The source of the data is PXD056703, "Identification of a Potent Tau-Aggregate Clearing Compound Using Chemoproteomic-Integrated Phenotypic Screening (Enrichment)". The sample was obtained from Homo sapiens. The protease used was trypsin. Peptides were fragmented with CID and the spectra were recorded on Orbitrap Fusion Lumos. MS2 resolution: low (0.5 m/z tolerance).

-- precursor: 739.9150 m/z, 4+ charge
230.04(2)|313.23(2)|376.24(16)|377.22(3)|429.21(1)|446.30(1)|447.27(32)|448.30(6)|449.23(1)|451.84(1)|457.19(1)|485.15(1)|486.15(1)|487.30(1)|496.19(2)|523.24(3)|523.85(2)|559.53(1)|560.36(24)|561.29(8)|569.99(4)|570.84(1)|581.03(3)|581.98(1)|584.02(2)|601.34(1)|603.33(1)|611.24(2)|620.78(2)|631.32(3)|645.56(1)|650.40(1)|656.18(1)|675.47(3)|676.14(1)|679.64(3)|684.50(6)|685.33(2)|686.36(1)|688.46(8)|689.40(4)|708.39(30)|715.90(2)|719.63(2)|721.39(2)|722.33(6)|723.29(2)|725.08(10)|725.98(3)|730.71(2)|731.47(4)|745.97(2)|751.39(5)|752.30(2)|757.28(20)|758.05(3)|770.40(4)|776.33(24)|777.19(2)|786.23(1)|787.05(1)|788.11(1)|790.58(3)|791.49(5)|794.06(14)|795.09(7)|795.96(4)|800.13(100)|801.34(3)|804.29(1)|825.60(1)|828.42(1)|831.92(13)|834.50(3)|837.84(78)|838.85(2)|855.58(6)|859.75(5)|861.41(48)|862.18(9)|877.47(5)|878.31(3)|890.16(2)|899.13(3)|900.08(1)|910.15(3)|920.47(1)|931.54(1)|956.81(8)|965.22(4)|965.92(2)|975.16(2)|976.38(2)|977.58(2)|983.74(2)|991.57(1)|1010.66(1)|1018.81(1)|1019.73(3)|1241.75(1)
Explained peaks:
m/z 376.24: y1
m/z 447.27: y2
m/z 560.36: y3
m/z 631.32: y4
m/z 688.46: y5
m/z 859.75: y12++
m/z 910.15: y13++
m/z 983.74: y14++
m/z 684.50: b10++
m/z 834.50: b13++
m/z 899.13: b14++
m/z 757.28: b16+++
m/z 776.33: b17+++
m/z 800.13: b18+++
m/z 837.84: b19+++
m/z 861.41: b20+++
m/z 725.08: b11-H2O++
m/z 794.06: b18-H2O+++ or b18-NH3+++
m/z 831.92: b19-NH3+++ or b19-H2O+++
m/z 377.22: y1 isotope
m/z 448.30: y2 isotope
m/z 561.29: y3 isotope
m/z 689.40: y5 isotope
Possible identities:
* [+229.1629]-KTC[+57.0215]TTVAFTQVNSEDK[+229.1629]GALAK[+229.1629] - uncertain
* K[+229.1629]TC[+57.0215]TTVAFTQVNSEDK[+229.1629]GALAK[+229.1629] - uncertain
The peaks do not settle the modification site.
Source protein: Large ribosomal subunit protein eL8 (RPL7A, P62424)